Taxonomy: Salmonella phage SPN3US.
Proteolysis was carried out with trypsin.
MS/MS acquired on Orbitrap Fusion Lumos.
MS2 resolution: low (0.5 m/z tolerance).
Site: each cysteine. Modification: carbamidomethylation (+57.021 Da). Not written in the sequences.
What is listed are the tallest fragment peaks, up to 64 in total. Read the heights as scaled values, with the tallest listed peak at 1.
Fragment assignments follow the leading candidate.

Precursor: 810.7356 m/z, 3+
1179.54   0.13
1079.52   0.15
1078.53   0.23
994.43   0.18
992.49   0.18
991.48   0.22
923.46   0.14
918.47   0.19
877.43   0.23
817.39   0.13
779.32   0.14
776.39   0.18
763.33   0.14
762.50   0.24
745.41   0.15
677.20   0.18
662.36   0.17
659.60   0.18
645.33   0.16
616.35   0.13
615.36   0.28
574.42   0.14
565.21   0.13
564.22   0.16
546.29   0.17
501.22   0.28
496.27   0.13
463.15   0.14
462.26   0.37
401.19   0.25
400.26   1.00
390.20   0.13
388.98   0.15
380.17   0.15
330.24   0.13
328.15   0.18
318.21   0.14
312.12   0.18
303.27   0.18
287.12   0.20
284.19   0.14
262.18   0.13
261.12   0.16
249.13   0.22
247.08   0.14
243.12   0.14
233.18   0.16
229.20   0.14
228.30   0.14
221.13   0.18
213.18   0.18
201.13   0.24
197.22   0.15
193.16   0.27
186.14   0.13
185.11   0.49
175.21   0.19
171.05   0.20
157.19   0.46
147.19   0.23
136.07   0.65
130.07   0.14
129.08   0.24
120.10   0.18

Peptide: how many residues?
Length: 23 residues.

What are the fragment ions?
| m/z | ion |
|---|---|
| 147.19 | y1 +K |
| 303.27 | y3 +GV |
| 400.26 | y4 +P |
| 501.22 | y5 +T |
| 615.36 | y6 +N |
| 762.50 | y7 +F |
| 877.43 | y8 +D |
| 991.48 | y9 +N |
| 496.27 | y9^2 |
| 1078.53 | y10 +S |
| 1179.54 | y11 +T |
| 662.36 | y13^2 +GS |
| 185.11 | b2 +IA |
| 564.22 | b5 +YDT |
| 776.39 | b7 +LV |
| 923.46 | b8 +M(ox) |
| 462.26 | b8^2 |
| 994.43 | b9 +A |
| 129.08 | y1-18 |
| 546.29 | b5-18 |
| 157.19 | a2 |
| 677.20 | b6 or b13^2 |
| 745.41 | y7-17 or y15-18^2 |
| 120.10 | imm(F) |
| 136.07 | imm(Y) |
| 401.19 | y4 13C |
| 616.35 | y6 13C |
| 763.33 | y7 13C |
| 1079.52 | y10 13C |

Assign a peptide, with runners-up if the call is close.
IAYDTLVM(ox)ALGSTSNDFNTPGVK
How sure: very strong

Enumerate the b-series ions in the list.
b2, b5, b7, b8 and b9.